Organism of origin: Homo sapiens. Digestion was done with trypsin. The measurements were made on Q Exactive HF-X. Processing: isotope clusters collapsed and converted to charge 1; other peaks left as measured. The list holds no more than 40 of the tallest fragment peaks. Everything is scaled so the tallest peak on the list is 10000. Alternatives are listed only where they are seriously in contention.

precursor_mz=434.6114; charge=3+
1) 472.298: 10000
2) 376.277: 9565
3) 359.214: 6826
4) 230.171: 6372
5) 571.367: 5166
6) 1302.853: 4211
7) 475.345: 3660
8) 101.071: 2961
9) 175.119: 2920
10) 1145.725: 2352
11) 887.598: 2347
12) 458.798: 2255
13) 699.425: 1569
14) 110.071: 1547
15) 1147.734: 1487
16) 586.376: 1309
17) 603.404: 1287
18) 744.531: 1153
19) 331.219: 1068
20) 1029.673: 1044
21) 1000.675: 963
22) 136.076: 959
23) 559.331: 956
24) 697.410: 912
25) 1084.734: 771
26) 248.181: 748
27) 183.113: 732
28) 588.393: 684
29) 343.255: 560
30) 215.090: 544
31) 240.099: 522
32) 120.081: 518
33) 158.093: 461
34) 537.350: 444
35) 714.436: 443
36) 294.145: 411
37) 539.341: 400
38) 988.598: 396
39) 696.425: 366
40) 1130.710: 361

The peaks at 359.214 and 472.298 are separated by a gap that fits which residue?
Gap of 113.084 observed, consistent with residue mass 113.084 for leucine or isoleucine (L/I).

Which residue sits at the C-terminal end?
K = lysine.

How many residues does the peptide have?
Length: 7 residues.

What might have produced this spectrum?
[+229.1629]-EIVQQVK[+229.1629] (0.99)

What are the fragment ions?
376.277: y1 | 475.345: y2 | 603.404: y3 | 359.214: b1 | 472.298: b2 | 571.367: b3 | 699.425: b4 | 586.376: y3-17 | 714.436: y4-17 | 331.219: a1 | 101.071: immonium Q | 230.171: intact tag

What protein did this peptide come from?
Insulin-like growth factor 2 mRNA-binding protein 2 (IGF2BP2, Q9Y6M1), residues 577 to 583.

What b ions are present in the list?
b1, b2, b3 and b4.

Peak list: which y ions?
y1, y2 and y3.

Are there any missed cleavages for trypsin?
Missed sites: 0.